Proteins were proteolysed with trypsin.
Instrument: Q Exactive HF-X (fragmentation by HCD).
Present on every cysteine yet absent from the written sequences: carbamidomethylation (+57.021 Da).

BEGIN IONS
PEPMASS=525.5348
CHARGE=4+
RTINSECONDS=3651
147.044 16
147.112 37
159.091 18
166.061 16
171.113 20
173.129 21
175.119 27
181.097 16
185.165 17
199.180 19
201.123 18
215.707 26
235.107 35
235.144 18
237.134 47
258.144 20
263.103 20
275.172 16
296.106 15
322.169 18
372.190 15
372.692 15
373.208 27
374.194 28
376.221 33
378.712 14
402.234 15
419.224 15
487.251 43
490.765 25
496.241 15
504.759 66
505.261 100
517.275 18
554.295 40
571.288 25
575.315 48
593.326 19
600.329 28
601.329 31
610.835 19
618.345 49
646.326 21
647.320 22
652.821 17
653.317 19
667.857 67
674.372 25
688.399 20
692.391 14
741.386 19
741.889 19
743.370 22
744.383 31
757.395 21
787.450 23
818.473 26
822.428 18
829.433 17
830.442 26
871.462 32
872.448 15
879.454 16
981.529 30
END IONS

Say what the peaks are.
147.112 (y1 +K); 275.172 (y2 +Q); 376.221 (y3 +T); 505.261 (y4 +E); 618.345 (y5 +L); 879.454 (y7 +NF); 237.134 (b2 +VH); 374.194 (b3 +H); 601.329 (b5 +LN); 871.462 (b8 +NVG); 504.759 (b9 2+ +H); 554.295 (b10 2+ +V); 610.835 (b11 2+ +L); 667.857 (b12 2+ +N); 741.386 (b13 2+ +F); 575.315 (b15 3+ +LE); 258.144 (y2-NH3); 487.251 (y4-H2O); 600.329 (y5-H2O); 496.241 (b9-NH3 2+); 741.889 (b13 2+ isotope)

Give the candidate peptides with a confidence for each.
VHHLNNVGHVLNFLETQK (99%)

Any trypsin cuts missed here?
No site was missed.

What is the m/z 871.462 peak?
The signal at m/z 871.462 corresponds to b8, namely the first 8 residues (VHHLNNVG), charge 1+.